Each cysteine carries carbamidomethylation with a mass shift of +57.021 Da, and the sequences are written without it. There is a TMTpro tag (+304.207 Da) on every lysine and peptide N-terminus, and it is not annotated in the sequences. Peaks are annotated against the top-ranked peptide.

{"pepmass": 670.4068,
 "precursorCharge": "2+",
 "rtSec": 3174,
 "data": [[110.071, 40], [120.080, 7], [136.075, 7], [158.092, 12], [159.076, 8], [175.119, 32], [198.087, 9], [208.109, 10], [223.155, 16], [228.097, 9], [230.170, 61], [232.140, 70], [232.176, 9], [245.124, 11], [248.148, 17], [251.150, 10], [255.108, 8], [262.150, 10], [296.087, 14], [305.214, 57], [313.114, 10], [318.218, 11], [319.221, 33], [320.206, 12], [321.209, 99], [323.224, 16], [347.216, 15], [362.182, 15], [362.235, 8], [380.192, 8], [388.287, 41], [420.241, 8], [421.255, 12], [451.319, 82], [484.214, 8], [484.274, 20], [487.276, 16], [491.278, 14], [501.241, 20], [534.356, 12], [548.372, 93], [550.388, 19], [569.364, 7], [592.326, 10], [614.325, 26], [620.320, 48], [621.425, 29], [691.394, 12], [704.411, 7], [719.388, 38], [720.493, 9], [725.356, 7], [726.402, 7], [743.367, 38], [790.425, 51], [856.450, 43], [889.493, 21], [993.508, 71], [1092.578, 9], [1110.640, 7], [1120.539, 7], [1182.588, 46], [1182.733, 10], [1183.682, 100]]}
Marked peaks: 305.214 cleaved tag | 362.235 b1+ | 451.319 y1+ | 491.278 b2+ | 550.388 y2+ | 592.326 a3+ | 620.320 b3+ | 621.425 y3+ | 691.394 a4+ | 719.388 b4+ | 720.493 y4+ | 790.425 b5+ | 889.493 b6+
Top hit: GEEVAVK
Certainty: confident, 99%
PTMs: only the fixed ones | Molecular formula: C47[13C]14H104N10[15N]4O18 | Calculated monoisotopic mass: 1338.8004 Da | Explained intensity: 25% | Bonds covered: 6 of 6 | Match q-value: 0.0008 | Observed mass: 1338.799 Da | Order taken from the database: none

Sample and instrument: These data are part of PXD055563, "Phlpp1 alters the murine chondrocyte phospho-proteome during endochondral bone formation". Species of origin: Mus musculus. Sample details: material: chondrocytes; extract: total protein (unenriched); fraction: 09. The digest was prepared with trypsin. The experiment used Orbitrap Fusion Lumos as its mass spectrometer.